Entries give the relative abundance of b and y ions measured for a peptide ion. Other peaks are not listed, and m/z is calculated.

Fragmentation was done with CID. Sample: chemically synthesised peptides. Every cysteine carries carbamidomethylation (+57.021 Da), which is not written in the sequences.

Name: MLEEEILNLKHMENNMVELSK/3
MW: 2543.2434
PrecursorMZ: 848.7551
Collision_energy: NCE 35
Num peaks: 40
347.229 4 y3
353.694 2 y6++
374.174 5 b3
467.737 2 y8++
476.271 6 y4
503.217 4 b4
575.340 4 y5
597.778 2 y10++
607.328 3 b10++
632.260 7 b5
666.308 26 y11++
675.858 3 b11++
706.380 5 y6
730.355 12 y12++
741.378 8 b12++
745.344 9 b6
786.897 8 y13++
805.899 18 b13++
820.423 17 y7
858.428 4 b7
862.921 1 b14++
900.461 49 y15++
919.942 3 b15++
934.466 12 y8
957.003 38 y16++
985.463 3 b16++
1021.524 33 y17++
1034.997 2 b17++
1063.509 13 y9
1085.555 33 b9
1099.518 11 b18++
1150.567 100 y19++
1156.060 9 b19++
1194.549 13 y10
1199.576 4 b20++
1207.109 17 y20++
1213.650 3 b10
1331.608 14 y11
1350.709 1 b11
1459.703 2 y12

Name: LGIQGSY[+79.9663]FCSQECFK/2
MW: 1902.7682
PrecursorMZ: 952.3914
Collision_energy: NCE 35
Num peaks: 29
284.197 4 b3
294.181 3 y2
412.255 16 b4
454.212 29 y3
469.277 3 b5
479.691 12 y7++
556.309 8 b6
583.254 25 y4
674.741 6 y9++
711.313 24 y5
718.257 5 y10++
746.767 7 y11++
798.345 68 y6
799.339 42 b7
810.797 87 y12++
867.339 46 y13++
895.849 11 y14++
946.407 2 b8
958.376 20 y7
1105.444 90 y8
1106.438 69 b9
1193.470 9 b10
1321.528 9 b11
1348.474 36 y9
1435.506 32 y10
1450.571 18 b12
1492.527 100 y11
1610.602 4 b13
1757.670 8 b14

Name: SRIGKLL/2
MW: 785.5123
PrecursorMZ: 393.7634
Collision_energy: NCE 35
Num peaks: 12
132.102 5 y1
244.140 4 b2
245.186 20 y2
271.674 2 b5++
328.216 100 b6++
357.224 2 b3
373.281 1 y3
414.246 3 b4
430.302 1 y4
542.341 55 b5
543.386 18 y5
655.425 17 b6

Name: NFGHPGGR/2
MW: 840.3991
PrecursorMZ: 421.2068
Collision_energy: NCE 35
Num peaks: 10
175.119 3 y1
262.119 28 b2
289.162 3 y3
290.651 26 y6++
319.140 6 b3
364.185 26 y7++
386.215 100 y4
456.199 49 b4
523.274 17 y5
580.295 78 y6

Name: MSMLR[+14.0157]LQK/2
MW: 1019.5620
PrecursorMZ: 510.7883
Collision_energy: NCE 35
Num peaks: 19
147.113 4 y1
219.080 16 b2
275.171 6 y2
317.164 2 b5++
336.232 4 y5++
350.120 10 b3
373.706 13 b6++
388.255 20 y3
401.752 58 y6++
437.736 12 b7++
445.268 73 y7++
463.204 11 b4
558.372 31 y4
633.321 25 b5
671.456 39 y5
746.405 36 b6
802.497 46 y6
874.464 100 b7
889.529 44 y7

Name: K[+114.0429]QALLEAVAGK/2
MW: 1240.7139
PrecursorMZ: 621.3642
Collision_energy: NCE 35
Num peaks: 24
204.134 5 y2
275.171 18 y3
371.204 19 b2
374.240 8 y4
399.229 2 b6++
434.748 1 b7++
442.241 20 b3
445.277 16 y5
484.282 3 b8++
500.295 1 y10++
519.801 3 b9++
548.311 1 b10++
555.325 16 b4
574.320 21 y6
668.409 12 b5
687.404 30 y7
797.452 8 b6
800.488 34 y8
868.489 7 b7
871.525 100 y9
967.557 22 b8
999.583 9 y10
1038.594 15 b9
1095.616 5 b10

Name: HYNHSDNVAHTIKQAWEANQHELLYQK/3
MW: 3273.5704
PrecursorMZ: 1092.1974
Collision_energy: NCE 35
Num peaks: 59
397.226 21 y6++
415.172 5 b3
438.235 16 y3
519.723 3 b9++
551.319 13 y4
552.231 13 b4
588.253 5 b10++
622.325 3 y10++
639.263 15 b5
664.403 21 y5
686.846 15 y11++
695.318 8 b12++
754.290 37 b6
759.366 15 b13++
779.886 4 y12++
793.445 16 y6
815.405 16 y13++
823.395 11 b14++
858.914 36 b15++
868.333 9 b7
879.434 9 y14++
930.504 37 y7
943.481 51 y15++
951.953 40 b16++
967.402 21 b8
1000.023 23 y16++
1016.475 51 b17++
1038.439 71 b9
1050.547 31 y17++
1051.993 28 b18++
1058.563 15 y8
1109.015 5 b19++
1119.077 28 y18++
1154.595 24 y19++
1172.606 41 y9
1175.498 21 b10
1204.130 8 y20++
1241.573 33 b21++
1243.643 52 y10
1261.151 72 y21++
1276.545 11 b11
1306.095 39 b22++
1318.664 21 y22++
1362.180 53 y23++
1372.686 51 y11
1389.629 19 b12
1419.179 100 b24++
1430.710 53 y24++
1487.731 89 y25++
1500.710 61 b25++
1517.724 11 b13
1558.765 40 y12
1564.740 9 b26++
1569.263 11 y26++
1629.802 25 y13
1645.783 1 b14
1716.820 5 b15
1757.861 15 y14
1885.956 5 y15

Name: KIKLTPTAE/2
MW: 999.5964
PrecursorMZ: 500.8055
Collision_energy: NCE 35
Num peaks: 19
148.060 8 y1
219.098 21 y2
242.186 8 b2
320.145 4 y3
341.237 1 b6++
370.281 12 b3
391.760 12 b7++
417.198 80 y4
427.279 100 b8++
436.758 8 y8++
483.365 51 b4
518.246 34 y5
584.413 54 b5
631.330 7 y6
681.466 4 b6
759.425 34 y7
782.513 31 b7
853.551 32 b8
872.509 44 y8

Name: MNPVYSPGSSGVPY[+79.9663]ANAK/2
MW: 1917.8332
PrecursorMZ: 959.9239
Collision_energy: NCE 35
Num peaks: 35
332.193 1 y3
343.143 2 b3
403.230 3 y4
442.212 7 b4
565.748 1 y11++
605.275 16 b5
614.274 2 y12++
646.260 4 y5
657.790 2 y13++
692.307 20 b6
739.322 2 y14++
743.312 100 y6
788.856 6 y15++
789.360 4 b7
837.382 89 y16++
842.381 5 y7
846.381 10 b8
894.404 4 y17++
899.402 14 y8
933.413 10 b9
986.434 11 y9
1020.445 5 b10
1073.466 6 y10
1077.467 2 b11
1130.488 21 y11
1176.535 61 b12
1227.541 85 y12
1273.588 1 b13
1314.573 51 y13
1477.636 24 y14
1516.618 3 b14
1587.655 3 b15
1673.757 2 y16
1701.698 2 b16
1772.735 2 b17

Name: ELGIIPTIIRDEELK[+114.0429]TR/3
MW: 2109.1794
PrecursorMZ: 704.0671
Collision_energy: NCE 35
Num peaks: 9
413.239 1 b4
526.324 2 b5
580.805 1 y8++
623.376 1 b6
637.347 2 y9++
792.939 100 y12++
849.481 20 y13++
906.023 1 y14++
934.534 8 y15++